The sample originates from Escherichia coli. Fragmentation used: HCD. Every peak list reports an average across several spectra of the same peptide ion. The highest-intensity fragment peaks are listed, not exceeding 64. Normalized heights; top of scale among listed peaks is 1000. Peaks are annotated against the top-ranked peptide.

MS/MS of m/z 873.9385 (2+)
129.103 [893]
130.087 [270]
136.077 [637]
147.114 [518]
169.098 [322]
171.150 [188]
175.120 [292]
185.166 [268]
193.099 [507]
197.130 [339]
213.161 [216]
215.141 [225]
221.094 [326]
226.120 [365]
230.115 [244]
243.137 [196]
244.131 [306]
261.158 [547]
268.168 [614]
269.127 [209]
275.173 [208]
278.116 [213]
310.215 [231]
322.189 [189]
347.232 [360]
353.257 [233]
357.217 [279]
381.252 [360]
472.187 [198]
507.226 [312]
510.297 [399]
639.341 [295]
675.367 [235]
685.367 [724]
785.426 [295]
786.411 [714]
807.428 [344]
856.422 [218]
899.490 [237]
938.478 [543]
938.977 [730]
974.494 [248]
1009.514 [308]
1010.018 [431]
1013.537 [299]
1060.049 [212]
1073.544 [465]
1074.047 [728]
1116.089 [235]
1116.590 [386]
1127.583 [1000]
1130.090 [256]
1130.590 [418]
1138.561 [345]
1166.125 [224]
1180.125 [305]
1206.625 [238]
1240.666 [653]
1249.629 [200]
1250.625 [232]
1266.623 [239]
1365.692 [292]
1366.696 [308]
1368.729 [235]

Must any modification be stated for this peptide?
Negative.

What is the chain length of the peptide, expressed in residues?
Peptide length = 15 residues.

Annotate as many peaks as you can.
y1 147.114, y3 347.232, y4 510.297, y5 639.341, y6 786.411, y7 899.490, y8 1013.537, y9 1127.583, y10 1240.666, y11 1368.729, b2 221.094, b3 278.116, b5 507.226, y1-H2O 129.103, y1-NH3 130.087, a2 193.099, immonium Y 136.077

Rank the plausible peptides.
- GYGTQINNIFEYSLK, 99%

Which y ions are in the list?
y1, y3, y4, y5, y6, y7, y8, y9, y10 and y11.

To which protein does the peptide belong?
HTH-type transcriptional regulator GgaR (ggaR, P0ACM5), residues 82 to 96.